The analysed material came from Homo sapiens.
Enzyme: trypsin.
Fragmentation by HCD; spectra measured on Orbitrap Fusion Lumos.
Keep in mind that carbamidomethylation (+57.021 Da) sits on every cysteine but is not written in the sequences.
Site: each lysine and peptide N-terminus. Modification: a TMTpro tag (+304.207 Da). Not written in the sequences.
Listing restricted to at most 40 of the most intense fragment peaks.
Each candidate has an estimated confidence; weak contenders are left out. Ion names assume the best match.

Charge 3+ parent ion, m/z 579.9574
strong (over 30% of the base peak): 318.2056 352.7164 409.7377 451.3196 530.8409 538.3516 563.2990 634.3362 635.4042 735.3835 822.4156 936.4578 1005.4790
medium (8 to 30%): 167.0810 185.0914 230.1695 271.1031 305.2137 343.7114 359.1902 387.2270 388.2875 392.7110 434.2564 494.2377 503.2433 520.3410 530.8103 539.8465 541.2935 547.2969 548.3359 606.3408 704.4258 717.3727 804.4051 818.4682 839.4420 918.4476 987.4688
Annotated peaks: 451.3196 = y1 +K | 538.3516 = y2 +S | 635.4042 = y3 +P | 318.2056 = y3^2+ | 434.2564 = b1 +E | 563.2990 = b2 +E | 634.3362 = b3 +A | 735.3835 = b4 +T | 822.4156 = b5 +S | 936.4578 = b6 +N | 520.3410 = y2-H2O | 704.4258 = y4-H3PO4 | 352.7164 = y4-H3PO4^2+ | 818.4682 = y5-H3PO4 | 409.7377 = y5-H3PO4^2+ | 717.3727 = b4-H2O | 804.4051 = b5-H2O | 918.4476 = b6-H2O | 1005.4790 = b7-H3PO4 | 606.3408 = a3 | 547.2969 = precursor-H3PO4^3+ | 167.0810 = internal PS-H2O | 185.0914 = internal PS | 305.2137 = cleaved tag
Putative IDs: {"EEATSNS(ph)PSK": 0.99}
Modified residues: phosphorylation on S7
Calculated monoisotopic mass: 1736.8479 Da
Intensity explained: 75%
Backbone bonds with an ion: 9 of 9
Residues whose order the peaks leave open: none